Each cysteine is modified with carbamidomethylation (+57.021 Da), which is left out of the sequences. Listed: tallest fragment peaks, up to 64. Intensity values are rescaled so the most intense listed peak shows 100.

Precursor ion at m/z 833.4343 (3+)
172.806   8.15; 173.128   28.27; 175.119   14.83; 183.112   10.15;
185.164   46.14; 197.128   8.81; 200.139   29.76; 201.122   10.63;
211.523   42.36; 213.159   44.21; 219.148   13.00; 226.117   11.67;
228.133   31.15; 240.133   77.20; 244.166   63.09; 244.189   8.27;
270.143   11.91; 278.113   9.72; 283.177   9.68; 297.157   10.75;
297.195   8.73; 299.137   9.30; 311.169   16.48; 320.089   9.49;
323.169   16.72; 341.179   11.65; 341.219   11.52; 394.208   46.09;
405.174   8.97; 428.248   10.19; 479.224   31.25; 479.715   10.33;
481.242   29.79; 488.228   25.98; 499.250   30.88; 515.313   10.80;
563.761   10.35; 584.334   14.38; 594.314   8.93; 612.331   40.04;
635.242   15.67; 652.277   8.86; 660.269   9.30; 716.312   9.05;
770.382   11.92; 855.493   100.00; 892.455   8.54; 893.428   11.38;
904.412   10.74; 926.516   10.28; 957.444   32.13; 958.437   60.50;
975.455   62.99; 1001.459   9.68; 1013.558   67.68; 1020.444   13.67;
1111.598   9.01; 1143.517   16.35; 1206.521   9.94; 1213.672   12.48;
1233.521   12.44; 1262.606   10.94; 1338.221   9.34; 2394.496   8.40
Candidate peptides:
1) QVLSGM(+15.99)TGNAPAAATVSAPAATTGIPK (90%)
Mods: oxidation on M6
Formula: C106H180N30O37S
Calculated mass: 2497.2846 Da
Bond coverage: 12 of 26
Precursor neutral mass: 2497.281 Da
Order taken from the database: Q1-V2, G5-N9, P11-A12, T15-V16, P19-T22, T23-I25, P26-K27
Peak labels:
ion	m/z
a2	200.139
b2	228.133
internal APA	240.133
y2	244.166
internal APAA	311.169
internal PAAT	341.179
b3	341.219
internal LSGM(+15.99)	405.174
b4	428.248
internal PAATTG	499.250
y5	515.313
b7-NH3	716.312
y9	855.493
b9	904.412
y10	926.516
b10-H2O	957.444
b10-NH3	958.437
b10	975.455
y11	1013.558
b12	1143.517
y13	1213.672

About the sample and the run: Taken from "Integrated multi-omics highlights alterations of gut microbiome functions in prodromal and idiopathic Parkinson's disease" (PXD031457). Multi-omics study (metagenomics, metatranscriptomics, metabolomics and metaproteomics) of fecal microbiomes from people with Parkinson's disease, people with idiopathic REM sleep behaviour disorder (a prodrome of Parkinson's disease) and healthy controls. These runs are label-free metaproteomics of stool samples, aimed at functional differences of the gut microbiome between the groups. Sample details: organism: human gut metagenome; material: feces. Proteins were proteolysed with trypsin. Instrument for these spectra: Q Exactive HF.